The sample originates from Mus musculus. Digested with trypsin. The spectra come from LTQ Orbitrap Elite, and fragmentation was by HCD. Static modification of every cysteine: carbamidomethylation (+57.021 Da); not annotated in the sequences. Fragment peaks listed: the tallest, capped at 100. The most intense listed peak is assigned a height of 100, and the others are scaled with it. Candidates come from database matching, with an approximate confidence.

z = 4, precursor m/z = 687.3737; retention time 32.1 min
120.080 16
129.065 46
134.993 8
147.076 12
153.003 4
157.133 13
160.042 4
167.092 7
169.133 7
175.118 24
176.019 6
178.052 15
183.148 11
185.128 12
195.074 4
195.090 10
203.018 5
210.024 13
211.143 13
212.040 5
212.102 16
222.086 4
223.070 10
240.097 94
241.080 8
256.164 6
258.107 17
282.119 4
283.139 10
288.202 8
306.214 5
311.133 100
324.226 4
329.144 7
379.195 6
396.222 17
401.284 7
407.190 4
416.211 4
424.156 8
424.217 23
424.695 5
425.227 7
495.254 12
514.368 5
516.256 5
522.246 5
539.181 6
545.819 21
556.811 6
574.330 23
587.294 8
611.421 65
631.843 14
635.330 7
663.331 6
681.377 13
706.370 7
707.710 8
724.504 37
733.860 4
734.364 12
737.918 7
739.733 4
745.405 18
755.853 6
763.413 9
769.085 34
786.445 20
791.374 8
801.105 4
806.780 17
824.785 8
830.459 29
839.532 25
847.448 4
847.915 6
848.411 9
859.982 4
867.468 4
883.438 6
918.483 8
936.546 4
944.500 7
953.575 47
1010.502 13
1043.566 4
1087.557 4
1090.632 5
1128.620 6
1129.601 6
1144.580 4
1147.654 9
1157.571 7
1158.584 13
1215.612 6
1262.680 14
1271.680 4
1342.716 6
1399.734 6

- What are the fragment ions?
  120.080 [imm. F], 157.133 [int AL-CO], 175.118 [y1], 183.148 [int PL-CO], 185.128 [int AL], 211.143 [int PL], 240.097 [b2-H2O], 241.080 [b2-NH3], 256.164 [int ALA], 258.107 [b2], 288.202 [y2], 306.214 [y5++], 311.133 [b3-H2O], 324.226 [int LPL], 329.144 [b3], 401.284 [y3], 424.156 [int DGHN], 424.217 [b4-H2O], 495.254 [b5-H2O], 514.368 [y4], 516.256 [int LMRD], 545.819 [y9++], 574.330 [y10++], 611.421 [y5], 631.843 [y11++], 681.377 [y12++], 707.710 [y18+++], 724.504 [y6], 737.918 [y13++], 745.405 [y19+++], 769.085 [y20+++], 786.445 [y14++], 806.780 [y21+++], 830.459 [y22+++], 839.532 [y7], 859.982 [y15++], 936.546 [y8-NH3], 953.575 [y8], 1010.502 [b9-H2O], 1090.632 [y9], 1147.654 [y10], 1157.571 [b10-H2O], 1262.680 [y11]

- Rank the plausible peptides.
  EQALALMRDFPLVDGHNDLPLLLR - 99%

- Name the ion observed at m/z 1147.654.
  m/z 1147.654 is y10: the last 10 residues (GHNDLPLLLR), charge 1+.